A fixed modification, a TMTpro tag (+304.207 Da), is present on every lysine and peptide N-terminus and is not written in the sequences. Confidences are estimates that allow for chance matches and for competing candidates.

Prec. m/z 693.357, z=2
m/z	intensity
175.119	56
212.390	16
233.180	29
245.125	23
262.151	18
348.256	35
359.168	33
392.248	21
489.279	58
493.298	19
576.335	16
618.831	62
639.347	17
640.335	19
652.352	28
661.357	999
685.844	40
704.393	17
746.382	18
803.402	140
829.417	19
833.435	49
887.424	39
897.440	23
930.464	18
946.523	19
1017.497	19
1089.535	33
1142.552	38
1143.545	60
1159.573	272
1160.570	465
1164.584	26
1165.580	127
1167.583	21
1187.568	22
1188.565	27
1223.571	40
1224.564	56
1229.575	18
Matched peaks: 175.119 y(1) +R; 262.151 y(2) +S; 489.279 y(4) +LN; 746.382 y(6) +QE; 392.248 b(1) +S; 493.298 b(2) +T; 640.335 b(3) +M[Oxidation]; 897.440 b(5) +QE; 245.125 y(2)-NH3; 359.168 y(3)-NH3; 829.417 y(7)-CH4SO; 930.464 y(8)-CH4SO; 576.335 b(3)-CH4SO; 704.393 b(4)-CH4SO; 833.435 b(5)-CH4SO; 946.523 b(6)-CH4SO; 661.357 p-CH4SO 2+
Peptide: STM[Oxidation]QELNSR
Chance of being right: 0.90
Not ruled out: -
Modifications: oxidation on M3
Chemical formula: C49[13C]7H97N15[15N]2O21S
Monoisotopic mass: 1384.6941 Da
Source protein: Keratin, type I cytoskeletal 9 (KRT9, P35527)
Position in protein: 155-163
Species: Homo sapiens
Neutral mass: 1384.699 Da

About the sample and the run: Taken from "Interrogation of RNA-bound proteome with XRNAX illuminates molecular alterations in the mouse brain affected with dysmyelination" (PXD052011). The origin of the sample is Mus musculus. Sample details: material: whole brain. Cleavage enzyme: trypsin. Fragmentation was carried out by HCD, with Q Exactive HF-X as the instrument.